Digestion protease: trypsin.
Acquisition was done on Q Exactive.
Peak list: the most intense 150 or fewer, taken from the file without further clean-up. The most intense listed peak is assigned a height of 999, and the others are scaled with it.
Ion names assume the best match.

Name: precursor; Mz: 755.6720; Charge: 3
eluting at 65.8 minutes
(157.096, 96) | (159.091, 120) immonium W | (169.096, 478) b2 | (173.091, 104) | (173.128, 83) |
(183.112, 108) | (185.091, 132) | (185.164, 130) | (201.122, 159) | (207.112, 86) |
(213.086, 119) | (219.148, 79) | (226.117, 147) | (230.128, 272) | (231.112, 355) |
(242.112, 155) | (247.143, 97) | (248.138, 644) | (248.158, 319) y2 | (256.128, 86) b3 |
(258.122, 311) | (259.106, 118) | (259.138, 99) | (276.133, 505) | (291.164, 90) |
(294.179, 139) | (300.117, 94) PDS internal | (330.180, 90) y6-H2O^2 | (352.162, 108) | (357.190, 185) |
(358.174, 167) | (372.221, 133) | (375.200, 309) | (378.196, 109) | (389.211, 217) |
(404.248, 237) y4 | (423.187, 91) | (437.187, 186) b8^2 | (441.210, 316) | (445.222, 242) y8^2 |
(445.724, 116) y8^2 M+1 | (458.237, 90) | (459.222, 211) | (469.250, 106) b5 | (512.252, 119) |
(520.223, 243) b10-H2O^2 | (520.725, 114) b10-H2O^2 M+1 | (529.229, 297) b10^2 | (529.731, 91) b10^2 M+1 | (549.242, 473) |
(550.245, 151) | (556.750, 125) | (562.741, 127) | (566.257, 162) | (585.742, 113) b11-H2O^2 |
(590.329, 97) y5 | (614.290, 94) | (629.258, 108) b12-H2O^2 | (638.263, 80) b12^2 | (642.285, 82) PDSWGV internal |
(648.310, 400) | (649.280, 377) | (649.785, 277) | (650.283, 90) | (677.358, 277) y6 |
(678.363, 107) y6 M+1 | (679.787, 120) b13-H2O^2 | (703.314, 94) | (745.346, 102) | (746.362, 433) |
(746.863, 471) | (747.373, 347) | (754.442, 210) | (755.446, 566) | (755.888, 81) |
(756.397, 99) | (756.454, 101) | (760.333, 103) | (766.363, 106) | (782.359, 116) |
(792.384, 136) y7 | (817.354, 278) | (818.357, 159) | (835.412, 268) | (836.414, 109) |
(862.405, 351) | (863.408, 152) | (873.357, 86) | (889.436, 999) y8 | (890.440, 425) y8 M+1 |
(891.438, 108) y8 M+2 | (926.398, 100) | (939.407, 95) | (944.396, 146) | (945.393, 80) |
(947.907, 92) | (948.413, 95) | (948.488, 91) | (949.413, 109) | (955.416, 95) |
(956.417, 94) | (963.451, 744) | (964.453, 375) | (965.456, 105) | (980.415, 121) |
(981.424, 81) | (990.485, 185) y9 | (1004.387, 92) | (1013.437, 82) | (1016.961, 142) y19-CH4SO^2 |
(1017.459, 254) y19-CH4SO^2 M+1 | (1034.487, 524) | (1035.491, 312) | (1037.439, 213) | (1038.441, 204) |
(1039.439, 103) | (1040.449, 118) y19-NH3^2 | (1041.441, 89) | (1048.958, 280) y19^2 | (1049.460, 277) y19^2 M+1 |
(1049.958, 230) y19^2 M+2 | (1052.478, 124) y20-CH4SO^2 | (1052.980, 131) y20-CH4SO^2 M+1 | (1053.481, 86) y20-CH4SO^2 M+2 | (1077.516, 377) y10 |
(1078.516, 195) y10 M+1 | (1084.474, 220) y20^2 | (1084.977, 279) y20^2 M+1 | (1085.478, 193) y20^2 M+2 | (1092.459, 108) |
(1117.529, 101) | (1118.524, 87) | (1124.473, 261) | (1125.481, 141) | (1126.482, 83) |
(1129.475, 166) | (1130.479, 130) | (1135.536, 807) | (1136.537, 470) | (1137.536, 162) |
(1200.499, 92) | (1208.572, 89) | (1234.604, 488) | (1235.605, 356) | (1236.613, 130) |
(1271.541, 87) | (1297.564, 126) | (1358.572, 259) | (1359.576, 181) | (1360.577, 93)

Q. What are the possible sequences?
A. PASGRPM[+15.9949]C[+57.0215]PSMSTPDSWGVTK
P(correct): 99%

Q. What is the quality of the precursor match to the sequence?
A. The theoretical value, m/z 755.6747, yields a relative error of -3.6 ppm.

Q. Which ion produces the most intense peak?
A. m/z 889.436 is y8: the last 8 residues (PDSWGVTK), charge 1+.